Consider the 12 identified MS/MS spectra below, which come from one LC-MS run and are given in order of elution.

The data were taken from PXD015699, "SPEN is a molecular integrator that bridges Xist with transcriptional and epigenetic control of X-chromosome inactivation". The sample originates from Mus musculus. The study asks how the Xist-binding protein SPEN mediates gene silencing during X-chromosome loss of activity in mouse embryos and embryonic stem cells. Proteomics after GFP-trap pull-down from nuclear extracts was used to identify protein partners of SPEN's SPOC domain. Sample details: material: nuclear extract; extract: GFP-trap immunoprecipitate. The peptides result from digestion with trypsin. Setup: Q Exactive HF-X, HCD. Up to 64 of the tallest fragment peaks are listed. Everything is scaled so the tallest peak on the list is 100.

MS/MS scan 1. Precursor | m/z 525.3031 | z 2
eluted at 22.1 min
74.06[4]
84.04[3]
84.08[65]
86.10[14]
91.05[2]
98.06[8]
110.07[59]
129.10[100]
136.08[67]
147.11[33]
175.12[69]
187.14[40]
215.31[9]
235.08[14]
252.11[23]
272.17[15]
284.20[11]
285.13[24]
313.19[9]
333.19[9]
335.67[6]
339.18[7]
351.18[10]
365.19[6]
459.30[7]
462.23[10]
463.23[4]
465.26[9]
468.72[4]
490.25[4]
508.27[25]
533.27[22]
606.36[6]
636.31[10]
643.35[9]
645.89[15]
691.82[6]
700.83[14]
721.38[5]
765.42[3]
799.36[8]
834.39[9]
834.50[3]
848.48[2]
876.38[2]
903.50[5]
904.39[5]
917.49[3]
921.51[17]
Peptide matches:
1. KSLDFPSKK 90%
PTMs: none | Precursor mass error: -0.0 ppm | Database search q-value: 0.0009 | Protein: Ankyrin repeat domain-containing protein 11 (Ankrd11, E9Q4F7) | Protein positions: 1622-1630
Fragment annotation: K-NH3 immonium 84.08; L/I immonium 86.10; y1-H2O 129.10; y1 147.11; y4 459.30; y5 606.36; y6 721.38; b8 903.50; y8 921.51

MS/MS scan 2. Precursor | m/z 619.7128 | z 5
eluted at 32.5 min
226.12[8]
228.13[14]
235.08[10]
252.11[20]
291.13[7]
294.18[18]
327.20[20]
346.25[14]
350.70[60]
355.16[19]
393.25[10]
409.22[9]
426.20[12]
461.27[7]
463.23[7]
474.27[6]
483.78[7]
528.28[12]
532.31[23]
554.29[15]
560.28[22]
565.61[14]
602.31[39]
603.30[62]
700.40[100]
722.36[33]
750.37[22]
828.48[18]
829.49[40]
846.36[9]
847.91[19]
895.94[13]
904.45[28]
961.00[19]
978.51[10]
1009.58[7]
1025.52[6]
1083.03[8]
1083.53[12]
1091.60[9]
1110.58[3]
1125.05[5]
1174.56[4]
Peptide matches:
1. NHSNQQPAGHLREPQLIEDTEPAADAKK 90%
PTMs: none | Precursor mass error: +1.6 ppm | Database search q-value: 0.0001 | Protein: Breast cancer type 1 susceptibility protein homolog (Brca1, P48754) | Protein positions: 646-673
Fragment annotation: QP internal 226.12; b2-NH3 235.08; b2 252.11; b5++ 291.13; y3 346.25; y7++ 350.70; b6++ 355.16; PAADA internal 426.20; y4 461.27; y5 532.31; PAADAK internal 554.29; b15+++ 565.61; b16+++ 603.30; y7 700.40; b19+++ 722.36; b15++ 847.91; b16-NH3++ 895.94; b16++ 904.45; b17++ 961.00; b18++ 1025.52; b19++ 1083.03; b19++ isotope 1083.53; b20-NH3++ 1125.05; y11 1174.56

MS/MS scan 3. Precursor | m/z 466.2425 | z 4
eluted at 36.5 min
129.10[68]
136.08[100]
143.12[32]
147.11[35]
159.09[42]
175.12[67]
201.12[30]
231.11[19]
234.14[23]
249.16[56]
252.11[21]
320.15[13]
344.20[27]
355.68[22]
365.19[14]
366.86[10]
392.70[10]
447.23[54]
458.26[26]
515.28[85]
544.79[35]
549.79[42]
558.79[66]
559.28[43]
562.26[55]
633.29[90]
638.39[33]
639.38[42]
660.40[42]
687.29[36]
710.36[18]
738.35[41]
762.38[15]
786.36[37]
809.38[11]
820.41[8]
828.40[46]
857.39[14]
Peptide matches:
1. RRDISSSLNSLADSNAR 90%
PTMs: none | Precursor mass error: +0.4 ppm | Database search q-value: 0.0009 | Protein: Metastasis-associated protein MTA2 (Mta2, Q9R190) | Protein positions: 48-64
Fragment annotation: y1 175.12; b7-H2O++ 392.70; y4 447.23; b8++ 458.26; b9++ 515.28; b10-H2O++ 549.79; b10++ 558.79; y5 562.26; y6 633.29

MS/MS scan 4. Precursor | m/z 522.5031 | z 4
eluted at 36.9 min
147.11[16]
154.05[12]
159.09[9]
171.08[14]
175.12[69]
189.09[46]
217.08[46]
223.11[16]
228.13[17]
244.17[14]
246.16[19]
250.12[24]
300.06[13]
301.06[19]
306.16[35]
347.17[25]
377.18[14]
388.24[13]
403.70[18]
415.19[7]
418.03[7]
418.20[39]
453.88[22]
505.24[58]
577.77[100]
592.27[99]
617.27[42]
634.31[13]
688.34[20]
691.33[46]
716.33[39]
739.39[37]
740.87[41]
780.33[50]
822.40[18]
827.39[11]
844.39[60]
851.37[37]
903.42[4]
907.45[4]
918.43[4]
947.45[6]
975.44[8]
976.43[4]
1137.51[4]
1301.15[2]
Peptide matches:
1. SELNYVNIPHSNSEDGRR 90%
PTMs: none | Precursor mass error: +0.2 ppm | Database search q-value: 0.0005 | Protein: E3 ubiquitin-protein ligase SHPRH (Shprh, Q7TPQ3) | Protein positions: 768-785
Fragment annotation: y1 175.12; a2 189.09; b2 217.08; NYV internal 377.18; y3 388.24; y10++ 577.77; y11++ 634.31; y12++ 691.33; y13++ 740.87; y14++ 822.40; y10-NH3 1137.51

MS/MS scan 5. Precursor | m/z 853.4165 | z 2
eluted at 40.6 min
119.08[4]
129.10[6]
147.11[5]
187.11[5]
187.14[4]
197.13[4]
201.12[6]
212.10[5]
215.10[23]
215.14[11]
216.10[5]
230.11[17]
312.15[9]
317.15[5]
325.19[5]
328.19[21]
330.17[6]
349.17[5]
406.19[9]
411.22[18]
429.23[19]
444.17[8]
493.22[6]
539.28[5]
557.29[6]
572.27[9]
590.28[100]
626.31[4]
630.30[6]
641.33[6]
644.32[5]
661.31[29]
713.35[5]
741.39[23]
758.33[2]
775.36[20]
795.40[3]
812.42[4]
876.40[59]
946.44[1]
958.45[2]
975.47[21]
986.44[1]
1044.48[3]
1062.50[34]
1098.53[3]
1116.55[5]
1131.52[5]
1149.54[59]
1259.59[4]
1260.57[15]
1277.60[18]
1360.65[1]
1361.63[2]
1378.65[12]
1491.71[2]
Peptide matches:
1. VDLTQSSVTNAPSGSDK 99%
PTMs: none | Precursor mass error: +1.1 ppm | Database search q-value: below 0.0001 | Protein: Probable JmjC domain-containing histone demethylation protein 2C (Jmjd1c, Q69ZK6) | Protein positions: 389-405
Fragment annotation: y1-H2O 129.10; y1 147.11; a2 187.11; LT-CO internal 187.14; LT-H2O internal 197.13; VT internal 201.12; TQ-H2O internal 212.10; b2 215.10; LT internal 215.14; QS internal 216.10; TQ internal 230.11; DLT-H2O internal 312.15; TQS internal 317.15; b3 328.19; DLT internal 330.17; y3 349.17; y4 406.19; b4-H2O 411.22; b4 429.23; y5 493.22; b5-H2O 539.28; b5 557.29; y6-H2O 572.27; y6 590.28; b6-H2O 626.31; y13-H2O++ 630.30; b6 644.32; y7 661.31; b7-H2O 713.35; y8-NH3 758.33; y8 775.36; b8-H2O 812.42; y9 876.40; y10-NH3 958.45; y10 975.47; y11 1062.50; b11 1116.55; y12-H2O 1131.52; y12 1149.54; y13-H2O 1259.59; y13-NH3 1260.57; y13 1277.60; y14 1378.65

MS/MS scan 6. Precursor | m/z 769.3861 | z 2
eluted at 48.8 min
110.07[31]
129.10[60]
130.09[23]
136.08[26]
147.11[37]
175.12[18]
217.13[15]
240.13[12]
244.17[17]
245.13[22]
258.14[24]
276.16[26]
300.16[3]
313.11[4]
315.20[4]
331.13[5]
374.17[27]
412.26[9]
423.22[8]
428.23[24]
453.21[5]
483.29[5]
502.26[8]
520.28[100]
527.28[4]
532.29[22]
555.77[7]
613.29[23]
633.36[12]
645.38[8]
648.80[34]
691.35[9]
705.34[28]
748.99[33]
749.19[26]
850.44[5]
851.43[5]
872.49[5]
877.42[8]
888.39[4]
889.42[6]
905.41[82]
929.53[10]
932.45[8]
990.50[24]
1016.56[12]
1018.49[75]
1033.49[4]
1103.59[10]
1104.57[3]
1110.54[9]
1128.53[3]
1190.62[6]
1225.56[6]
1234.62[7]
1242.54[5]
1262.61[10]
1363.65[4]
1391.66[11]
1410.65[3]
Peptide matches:
1. RGVDYNAEIPFEK 99%
PTMs: none | Precursor mass error: +0.3 ppm | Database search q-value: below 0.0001
Fragment annotation: y1-H2O 129.10; y1-NH3 130.09; Y immonium 136.08; y1 147.11; PF-CO internal 217.13; PF internal 245.13; y2-H2O 258.14; y2 276.16; PFE internal 374.17; y3 423.22; b4 428.23; b8++ 453.21; y4-H2O 502.26; y4 520.28; y9++ 555.77; y10++ 613.29; y5 633.36; b6 705.34; a8 877.42; b8-NH3 888.39; b8 905.41; a9 990.50; b9 1018.49; y9 1110.54; y10 1225.56; a11 1234.62; b11 1262.61; y12-H2O 1363.65; b12 1391.66

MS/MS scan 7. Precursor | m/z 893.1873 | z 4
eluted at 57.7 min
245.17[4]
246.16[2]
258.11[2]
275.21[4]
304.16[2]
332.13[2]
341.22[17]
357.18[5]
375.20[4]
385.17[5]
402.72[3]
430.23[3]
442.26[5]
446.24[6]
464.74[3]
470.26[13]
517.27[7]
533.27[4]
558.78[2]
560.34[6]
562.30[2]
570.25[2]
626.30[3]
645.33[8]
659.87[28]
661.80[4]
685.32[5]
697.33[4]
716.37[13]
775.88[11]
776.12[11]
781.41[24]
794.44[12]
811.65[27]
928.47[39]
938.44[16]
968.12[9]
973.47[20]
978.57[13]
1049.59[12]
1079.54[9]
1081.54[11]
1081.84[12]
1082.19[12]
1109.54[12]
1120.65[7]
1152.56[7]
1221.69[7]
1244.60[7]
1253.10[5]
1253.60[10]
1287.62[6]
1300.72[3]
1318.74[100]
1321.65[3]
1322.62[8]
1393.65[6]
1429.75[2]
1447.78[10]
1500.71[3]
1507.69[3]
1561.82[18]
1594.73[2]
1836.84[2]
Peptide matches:
1. VVEPHKDLDSSRFFGEALEFNSHPSNSIGEPK 90%
PTMs: none | Precursor mass error: -0.6 ppm | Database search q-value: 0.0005
Fragment annotation: y4 430.23; y9++ 464.74; b9++ 517.27; y10++ 533.27; b5 562.30; y9 928.47; y29+++ 1081.54; b30+++ 1109.54; y11 1152.56; b22-NH3++ 1244.60; b22++ 1253.10; b22++ isotope 1253.60; b23++ 1321.65

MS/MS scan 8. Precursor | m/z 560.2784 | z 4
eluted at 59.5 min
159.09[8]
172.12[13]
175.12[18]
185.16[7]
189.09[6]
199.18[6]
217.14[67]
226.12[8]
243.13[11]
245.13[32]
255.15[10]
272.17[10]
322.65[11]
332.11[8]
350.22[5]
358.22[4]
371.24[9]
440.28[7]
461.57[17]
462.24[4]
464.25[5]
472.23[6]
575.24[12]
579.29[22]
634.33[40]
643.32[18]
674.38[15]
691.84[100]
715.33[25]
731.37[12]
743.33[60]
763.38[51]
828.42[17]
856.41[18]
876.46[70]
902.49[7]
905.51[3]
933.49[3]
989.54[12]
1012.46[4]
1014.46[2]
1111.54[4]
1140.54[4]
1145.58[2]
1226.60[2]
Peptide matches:
1. RWECPALPQGWEREEVPR 99%
PTMs: none | Precursor mass error: +2.0 ppm | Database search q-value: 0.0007 | Protein: Methyl-CpG-binding domain protein 3 (Mbd3, Q9Z2D8) | Protein positions: 5-22
Fragment annotation: W immonium 159.09; y1 175.12; PQ internal 226.12; y2-NH3 255.15; y2 272.17; y3 371.24; y11+++ 461.57; b3 472.23; b4 575.24; y9++ 579.29; y10++ 643.32; y11++ 691.84; a6 715.33; b6 743.33; a7 828.42; b7 856.41; y9-NH3 1140.54

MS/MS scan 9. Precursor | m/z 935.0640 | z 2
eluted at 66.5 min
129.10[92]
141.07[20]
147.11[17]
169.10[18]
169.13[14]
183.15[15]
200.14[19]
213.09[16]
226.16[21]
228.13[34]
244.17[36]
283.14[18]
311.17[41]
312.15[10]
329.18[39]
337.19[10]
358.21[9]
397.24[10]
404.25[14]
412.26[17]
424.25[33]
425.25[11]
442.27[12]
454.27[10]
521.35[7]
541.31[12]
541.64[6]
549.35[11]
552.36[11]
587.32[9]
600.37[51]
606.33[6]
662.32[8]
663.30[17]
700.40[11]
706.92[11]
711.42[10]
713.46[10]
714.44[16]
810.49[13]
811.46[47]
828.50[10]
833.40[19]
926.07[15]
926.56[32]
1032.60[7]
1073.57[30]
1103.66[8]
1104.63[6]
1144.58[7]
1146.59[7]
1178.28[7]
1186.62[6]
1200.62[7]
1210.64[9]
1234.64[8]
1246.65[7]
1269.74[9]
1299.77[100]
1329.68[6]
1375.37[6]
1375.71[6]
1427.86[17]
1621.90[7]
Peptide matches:
1. QVTIKPVATAFLPVSAVK 99%
PTMs: none | Precursor mass error: -0.0 ppm | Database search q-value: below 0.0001
Fragment annotation: y1-H2O 129.10; y1 147.11; a2 200.14; KP internal 226.16; b2 228.13; b3-H2O 311.17; b3-NH3 312.15; b3 329.18; FLP internal 358.21; LPVS internal 397.24; y4 404.25; b4-H2O 424.25; b4 442.27; PVSAV internal 454.27; b5-H2O 552.36; PVATAF internal 587.32; y6 600.37; y7 713.46; y14++ 714.44; prec-H2O++ 926.07; prec-NH3++ 926.56; y10 1032.60; y13 1299.77; y14 1427.86

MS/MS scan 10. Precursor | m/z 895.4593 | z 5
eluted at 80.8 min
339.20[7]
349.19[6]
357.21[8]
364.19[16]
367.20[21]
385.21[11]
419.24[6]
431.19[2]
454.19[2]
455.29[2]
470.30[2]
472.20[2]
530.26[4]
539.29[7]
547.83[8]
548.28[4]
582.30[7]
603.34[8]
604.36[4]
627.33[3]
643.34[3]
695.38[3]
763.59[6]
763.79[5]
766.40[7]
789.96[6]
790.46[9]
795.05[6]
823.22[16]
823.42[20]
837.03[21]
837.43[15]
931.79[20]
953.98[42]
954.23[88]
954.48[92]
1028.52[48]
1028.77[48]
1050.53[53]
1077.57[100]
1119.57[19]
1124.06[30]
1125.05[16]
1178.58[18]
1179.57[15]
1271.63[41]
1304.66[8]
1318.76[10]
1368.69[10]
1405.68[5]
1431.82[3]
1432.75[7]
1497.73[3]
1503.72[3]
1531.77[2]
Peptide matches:
1. LYSPTVPLAHEYSVESEDRIGTPTHDFLLKPGDLLYFPR 90%
PTMs: none | Precursor mass error: -2.0 ppm | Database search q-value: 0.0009 | Protein: Ribosomal oxygenase 2 (Riox2, Q8CD15) | Protein positions: 198-236
Fragment annotation: b3 364.19; SPTV internal 385.21; y3 419.24; y9++ 539.29; PLAHE internal 548.28; y4 582.30; y10++ 603.34; b6-H2O 643.34; y5 695.38; y13++ 789.96; y13++ isotope 790.46; y9 1077.57; b23++ 1271.63; y34+++ 1304.66; y11 1318.76; y12 1431.82

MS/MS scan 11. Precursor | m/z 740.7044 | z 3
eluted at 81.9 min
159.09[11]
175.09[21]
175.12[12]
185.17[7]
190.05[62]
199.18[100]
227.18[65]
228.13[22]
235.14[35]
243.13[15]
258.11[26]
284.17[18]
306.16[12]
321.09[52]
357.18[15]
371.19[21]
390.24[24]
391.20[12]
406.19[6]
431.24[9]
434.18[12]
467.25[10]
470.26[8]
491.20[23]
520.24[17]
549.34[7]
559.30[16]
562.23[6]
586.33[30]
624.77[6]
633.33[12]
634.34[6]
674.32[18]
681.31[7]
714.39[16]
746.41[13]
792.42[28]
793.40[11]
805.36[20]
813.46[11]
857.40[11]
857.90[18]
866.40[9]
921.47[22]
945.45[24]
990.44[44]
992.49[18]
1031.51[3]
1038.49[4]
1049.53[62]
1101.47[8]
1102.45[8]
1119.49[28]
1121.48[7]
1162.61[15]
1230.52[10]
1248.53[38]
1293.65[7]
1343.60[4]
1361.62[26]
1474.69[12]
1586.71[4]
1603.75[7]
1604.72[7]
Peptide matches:
1. LLYVQELLEEGQMDQFHK 99%
PTMs: none | Precursor mass error: -0.8 ppm | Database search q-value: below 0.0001 | Protein: Actin-related protein 5 (Actr5, Q80US4) | Protein positions: 327-344
Fragment annotation: a2 199.18; b2 227.18; VQ internal 228.13; EL internal 243.13; QE internal 258.11; y2 284.17; VQE internal 357.18; QEL internal 371.19; b3 390.24; YVQ internal 391.20; y3 431.24; VQEL internal 470.26; YVQE internal 520.24; y4 559.30; y10++ 624.77; y5 674.32; y11++ 681.31; b6 746.41; y6 805.36; y14-H2O++ 857.40; y14-NH3++ 857.90; y14++ 866.40; y8 990.44; y9-H2O 1101.47; y9-NH3 1102.45; y9 1119.49; y10-H2O 1230.52; y10 1248.53; y11-H2O 1343.60; y11 1361.62; y12 1474.69; y13-NH3 1586.71; y13 1603.75

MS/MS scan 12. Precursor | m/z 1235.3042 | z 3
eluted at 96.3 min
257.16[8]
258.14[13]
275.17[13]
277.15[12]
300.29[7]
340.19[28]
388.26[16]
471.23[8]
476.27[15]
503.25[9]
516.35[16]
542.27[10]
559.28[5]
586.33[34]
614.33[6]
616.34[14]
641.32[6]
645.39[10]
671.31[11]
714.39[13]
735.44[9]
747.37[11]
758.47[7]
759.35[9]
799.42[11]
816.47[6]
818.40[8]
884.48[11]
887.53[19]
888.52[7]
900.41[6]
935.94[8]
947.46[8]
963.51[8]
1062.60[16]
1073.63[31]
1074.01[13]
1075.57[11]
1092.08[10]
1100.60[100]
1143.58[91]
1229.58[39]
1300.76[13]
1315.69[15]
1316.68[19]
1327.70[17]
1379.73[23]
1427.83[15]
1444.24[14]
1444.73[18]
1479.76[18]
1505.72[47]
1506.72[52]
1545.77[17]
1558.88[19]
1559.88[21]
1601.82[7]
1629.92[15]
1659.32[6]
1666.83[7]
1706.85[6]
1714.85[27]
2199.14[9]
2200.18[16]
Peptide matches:
1. YLPELMAEKDSLDPSFTHAMQLLSVEIEKIQK 99%
PTMs: none | Precursor mass error: +0.5 ppm | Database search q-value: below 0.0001 | Protein: KH domain-containing, RNA-binding, signal transduction-associated protein 1 (Khdrbs1, Q60749) | Protein positions: 103-134
Fragment annotation: y2-H2O 257.16; y2-NH3 258.14; y2 275.17; b2 277.15; LPE internal 340.19; y3 388.26; PELM internal 471.23; b4 503.25; y4 516.35; PELMA internal 542.27; b5 616.34; y5 645.39; PELMAE internal 671.31; b6 747.37; y6 758.47; b7 818.40; y7 887.53; b8 947.46; y9 1073.63; b9 1075.57; y12 1427.83; b13 1505.72; b13 isotope 1506.72; y13 1558.88; y13 isotope 1559.88; y14 1629.92; b30-NH3++ 1706.85